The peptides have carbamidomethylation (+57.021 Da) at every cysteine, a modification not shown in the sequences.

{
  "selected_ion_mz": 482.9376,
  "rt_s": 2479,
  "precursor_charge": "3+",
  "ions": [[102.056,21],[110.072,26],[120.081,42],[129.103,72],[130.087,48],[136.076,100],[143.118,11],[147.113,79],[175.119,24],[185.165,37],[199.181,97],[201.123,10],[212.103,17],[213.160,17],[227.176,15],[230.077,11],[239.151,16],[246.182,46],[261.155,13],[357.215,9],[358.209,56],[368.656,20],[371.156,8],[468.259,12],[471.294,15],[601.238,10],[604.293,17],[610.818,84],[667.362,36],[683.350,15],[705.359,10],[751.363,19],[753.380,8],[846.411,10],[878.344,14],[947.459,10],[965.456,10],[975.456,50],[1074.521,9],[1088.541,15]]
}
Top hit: LIVRPDNTYEVK
Reliability: confident
Runners-up: none found
Mods: none; Monoisotopic mass: 1445.7878 Da; Intensity explained: 62%; Bonds covered: 6 of 11; Species: Homo sapiens; Neutral mass: 1445.791 Da; Termini: one end was not made by the enzyme
Assignments:
147.113	y1
246.182	y2
753.380	y6
965.456	y8
610.818	y10²⁺
667.362	y11²⁺
227.176	b2
129.103	y1-H2O
130.087	y1-NH3
357.215	y3-H2O
199.181	a2
185.165	IV-CO internal
213.160	IV internal
230.077	DN internal
468.259	VRPD internal
102.056	immonium E
136.076	immonium Y

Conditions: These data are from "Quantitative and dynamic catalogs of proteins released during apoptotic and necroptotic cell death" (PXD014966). The biological source of the sample is Homo sapiens. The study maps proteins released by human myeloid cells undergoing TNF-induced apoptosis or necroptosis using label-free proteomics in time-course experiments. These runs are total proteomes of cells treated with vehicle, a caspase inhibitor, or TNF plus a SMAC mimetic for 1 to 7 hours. Enzymatic digestion was performed using trypsin. Precursors were fragmented using HCD.